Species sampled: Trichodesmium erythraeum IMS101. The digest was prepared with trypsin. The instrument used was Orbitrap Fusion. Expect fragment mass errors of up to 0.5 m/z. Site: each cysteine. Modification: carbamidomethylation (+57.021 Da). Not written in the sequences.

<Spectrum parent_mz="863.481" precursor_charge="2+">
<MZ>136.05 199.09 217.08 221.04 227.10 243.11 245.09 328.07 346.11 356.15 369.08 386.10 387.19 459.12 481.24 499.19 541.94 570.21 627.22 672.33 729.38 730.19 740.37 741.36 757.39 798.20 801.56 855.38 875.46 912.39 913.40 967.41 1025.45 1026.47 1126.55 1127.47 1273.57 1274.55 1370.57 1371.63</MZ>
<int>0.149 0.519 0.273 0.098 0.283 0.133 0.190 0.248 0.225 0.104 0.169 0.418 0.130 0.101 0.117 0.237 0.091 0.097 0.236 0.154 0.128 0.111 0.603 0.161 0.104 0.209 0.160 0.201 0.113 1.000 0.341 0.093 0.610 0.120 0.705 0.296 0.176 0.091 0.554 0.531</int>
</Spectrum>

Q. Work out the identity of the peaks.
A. y3 = 386.10, y4 = 499.19, y5 = 627.22, y6 = 740.37, y7 = 855.38, y8 = 912.39, y9 = 1025.45, y10 = 1126.55, y11 = 1273.57, y12 = 1370.57, b2 = 227.10, b3 = 356.15, y3-NH3 = 369.08, y4-H2O = 481.24, a2 = 199.09, a3 = 328.07, y3 M+1 = 387.19, y6 M+1 = 741.36, y8 M+1 = 913.40, y9 M+1 = 1026.47, y10 M+1 = 1127.47, y11 M+1 = 1274.55, y12 M+1 = 1371.63

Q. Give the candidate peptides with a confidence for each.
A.
#1 ILEPFTLGDLQLPNR [secure, 99%]

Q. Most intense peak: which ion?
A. For m/z 912.39, the assignment is y8: the last 8 residues (GDLQLPNR), charge 1+.